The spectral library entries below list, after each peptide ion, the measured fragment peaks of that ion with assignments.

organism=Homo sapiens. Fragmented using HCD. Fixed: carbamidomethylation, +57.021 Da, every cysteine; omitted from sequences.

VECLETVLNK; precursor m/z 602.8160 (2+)
84.081[59] <immonium K-NH3>; 86.097[373] <immonium L/I>; 102.055[154] <immonium E>
120.081[71]; 129.102[203] <y1-H2O>; 130.086[60] <y1-NH3>
133.043[410] <immonium C(cam)>; 136.076[61]; 147.113[173] <y1>
183.113[97]; 201.123[999] <a2>; 226.118[69]
229.118[645] <b2>; 244.128[66] <y2-NH3>; 246.126[253] <int CL-CO>
261.156[350] <y2>; 272.070[96] <int EC-H2O>; 274.122[113] <int CL>
290.080[96] <int EC>; 298.140[117]; 312.156[64]
374.239[327] <y3>; 385.154[72] <int ECL-H2O>; 389.148[269] <b3>
403.164[139] <int ECL>; 473.308[116] <y4>; 479.756[59] <y8-H2O^2>
486.202[95]; 488.760[105] <y8^2>; 504.212[61] <int CLET>
574.355[300] <y5>; 585.270[136]; 678.322[59]
685.393[65] <y6-H2O>; 703.397[502] <y6>; 749.356[75]
816.482[371] <y7>; 959.481[60] <y8-NH3>; 976.513[596] <y8>
1105.553[119] <y9>
Posterior probability: 99%

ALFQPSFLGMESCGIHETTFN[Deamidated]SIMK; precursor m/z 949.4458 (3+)
199.180[147]; 227.175[155]; 276.134[999] <int FQ>
278.154[226] <y2>; 287.175[175]; 298.211[268]
310.176[144]; 332.160[184] <int PSF>; 332.197[350] <b3>
349.224[244]; 478.269[503] <y4>; 593.296[340] <y5>
633.297[133]; 763.409[165]; 796.360[147]
833.046[138]; 941.009[126]; 942.458[184] <y8>
971.921[429] <y17^2>; 980.006[239]; 993.506[124]
1028.467[243] <y18^2>; 1071.504[148] <y9>; 1077.536[192]
1102.004[153] <y19^2>; 1102.490[127]; 1146.008[134]
1172.587[135]; 1185.033[142] <b21^2>; 1185.543[255] <b21^2 13C>
1194.041[904] <y21^2>; 1208.557[230] <y10>; 1249.564[178] <y22-NH3^2>
1250.583[138]; 1268.662[135]; 1286.601[177]
1309.698[146]; 1486.722[184]; 1625.737[157] <y14>
1910.829[140]
Posterior probability: 99%

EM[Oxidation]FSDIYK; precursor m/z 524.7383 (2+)
120.081[94] <immonium F>; 129.103[118] <y1-H2O>; 130.087[42] <y1-NH3>
136.076[60] <immonium Y>; 147.113[149] <y1>; 167.082[164]
195.077[265]; 196.061[94]; 213.088[39] <b2-CH4SO>
239.090[164]; 259.076[576] <b2-H2O>; 277.085[71] <b2>
308.973[51]; 310.177[278] <y2>; 339.686[29]
350.137[44] <int FSD>; 360.720[21]; 378.150[49]
386.699[21] <y6^2>; 406.144[154] <b3-H2O>; 423.263[86] <y3>
428.219[42] <y7-CH4SO^2>; 460.218[54] <y7^2>; 464.940[62]
470.746[38]; 483.734[261]; 492.739[56] <precursor-CH4SO^2>
493.176[20] <b4-H2O>; 502.743[86]; 506.732[58]
515.740[70]; 522.621[77]; 522.958[32]
538.289[171] <y4>; 590.192[72]; 608.205[75] <b5-H2O>
625.321[482] <y5>; 716.395[21]; 754.378[20] <y6-H2O>
772.390[999] <y6>
Posterior probability: 99%